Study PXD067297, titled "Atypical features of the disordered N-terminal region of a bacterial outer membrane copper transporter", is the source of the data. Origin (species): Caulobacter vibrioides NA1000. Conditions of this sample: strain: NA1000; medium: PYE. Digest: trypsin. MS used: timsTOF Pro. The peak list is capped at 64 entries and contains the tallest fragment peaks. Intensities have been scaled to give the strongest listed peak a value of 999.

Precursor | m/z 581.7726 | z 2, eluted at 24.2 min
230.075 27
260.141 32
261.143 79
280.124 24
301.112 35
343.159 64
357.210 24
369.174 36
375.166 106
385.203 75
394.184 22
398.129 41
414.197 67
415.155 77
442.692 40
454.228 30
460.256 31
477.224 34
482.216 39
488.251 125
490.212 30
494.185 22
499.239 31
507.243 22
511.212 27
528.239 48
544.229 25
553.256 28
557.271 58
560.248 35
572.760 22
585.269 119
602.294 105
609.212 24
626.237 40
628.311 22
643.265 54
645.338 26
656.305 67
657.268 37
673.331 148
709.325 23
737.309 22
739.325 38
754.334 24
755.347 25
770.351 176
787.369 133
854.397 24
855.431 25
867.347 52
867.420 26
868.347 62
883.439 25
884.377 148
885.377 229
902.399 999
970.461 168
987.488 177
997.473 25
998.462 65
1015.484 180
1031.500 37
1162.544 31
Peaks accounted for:
ion	m/z
y2+ +LE	261.143
y4+ +ND	490.212
y9+	1031.500
b2+ +MK	260.141
b3+ +D	375.166
b4+ +L	488.251
b5+ +N	602.294
b6+ +A	673.331
b7+ +N	787.369
b8+ +D	902.399
b9+ +L	1015.484
y9-H2O++	507.243
b5-NH3+	585.269
b6-NH3+	656.305
b7-NH3+	770.351
b8-NH3+	885.377
b9-H2O+	997.473
b9-NH3+	998.462
b9-H2O++	499.239
a4+	460.256
a6+	645.338
a9+	987.488
precursor-H2O++	572.760
internal-ND	230.075
internal-AND	301.112
internal-DLN	343.159
internal-KDL	357.210
internal-DLNA	414.197
internal-NAND	415.155
Proposed sequence: MKDLNANDLE
Probability correct: 50%
Not ruled out: MKDLNANDIE [50%]